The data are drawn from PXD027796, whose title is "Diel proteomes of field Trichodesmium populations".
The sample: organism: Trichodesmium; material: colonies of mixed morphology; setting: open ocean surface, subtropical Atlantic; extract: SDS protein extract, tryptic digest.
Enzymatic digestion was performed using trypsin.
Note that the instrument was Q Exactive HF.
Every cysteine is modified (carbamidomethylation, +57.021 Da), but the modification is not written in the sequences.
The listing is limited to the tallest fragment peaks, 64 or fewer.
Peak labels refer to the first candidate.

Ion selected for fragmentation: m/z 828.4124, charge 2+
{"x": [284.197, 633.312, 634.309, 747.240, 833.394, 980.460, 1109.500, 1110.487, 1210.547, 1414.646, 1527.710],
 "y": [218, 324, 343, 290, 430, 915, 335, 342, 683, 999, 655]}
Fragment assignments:
  633.312 y5
  833.394 y7
  980.460 y8
  1109.500 y9
  1210.547 y10
  1414.646 y12
  1527.710 y13
Top hit: KLGFTEFAETWNGR
Match confidence: 0.99
Other possibilities: none in contention
Modifications: none
Error: -0.1 ppm
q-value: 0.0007
Neutral mass: 1654.810 Da